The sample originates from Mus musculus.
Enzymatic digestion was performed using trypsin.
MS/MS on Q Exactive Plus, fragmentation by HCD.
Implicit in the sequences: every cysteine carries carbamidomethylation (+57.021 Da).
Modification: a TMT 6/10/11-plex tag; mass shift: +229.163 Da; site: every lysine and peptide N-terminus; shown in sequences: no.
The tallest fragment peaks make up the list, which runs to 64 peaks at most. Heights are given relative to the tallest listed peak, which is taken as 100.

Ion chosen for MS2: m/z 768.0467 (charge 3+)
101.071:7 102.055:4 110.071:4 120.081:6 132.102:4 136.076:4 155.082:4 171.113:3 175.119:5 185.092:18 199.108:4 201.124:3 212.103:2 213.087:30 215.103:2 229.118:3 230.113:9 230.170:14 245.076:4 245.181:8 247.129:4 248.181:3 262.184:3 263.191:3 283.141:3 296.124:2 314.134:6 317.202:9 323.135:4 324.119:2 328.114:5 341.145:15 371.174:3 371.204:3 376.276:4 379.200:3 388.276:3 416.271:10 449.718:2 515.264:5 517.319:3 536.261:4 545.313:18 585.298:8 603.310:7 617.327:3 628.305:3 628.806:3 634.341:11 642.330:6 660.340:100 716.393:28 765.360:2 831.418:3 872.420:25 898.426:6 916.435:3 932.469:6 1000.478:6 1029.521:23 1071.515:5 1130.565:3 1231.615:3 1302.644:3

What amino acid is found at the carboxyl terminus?
Leucine or isoleucine, symbol L/I.

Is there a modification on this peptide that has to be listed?
No.

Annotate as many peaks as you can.
y1 (132.102) | y2 (247.129) | y5 (617.327) | y6 (716.393) | y7 (831.418) | y8 (932.469) | y9 (1029.521) | y9++ (515.264) | y10 (1130.565) | y11 (1231.615) | y12 (1302.644) | b1 (317.202) | b2 (416.271) | b3 (545.313) | b4 (660.340) | b6 (872.420) | b7 (1000.478) | b8 (1071.515) | y2-H2O (229.118) | b4-H2O (642.330) | a2 (388.276) | a3 (517.319) | internal TP-CO (171.113) | internal DP-CO (185.092) | internal TP (199.108) | internal DP (213.087) | internal DV (215.103) | internal ED (245.076) | internal PTD-H2O (296.124) | internal PTD (314.134) | internal DPD (328.114) | internal PDQ (341.145) | internal DVR (371.204) | imm. Q (101.071) | imm. E (102.055) | intact tag (230.170)

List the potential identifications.
SVEDPDQATTPTDVRDVDL - 99%

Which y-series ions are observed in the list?
y1, y2, y5, y6, y7, y8, y9, y10, y11 and y12.

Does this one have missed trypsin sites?
The peptide has 1, after R15.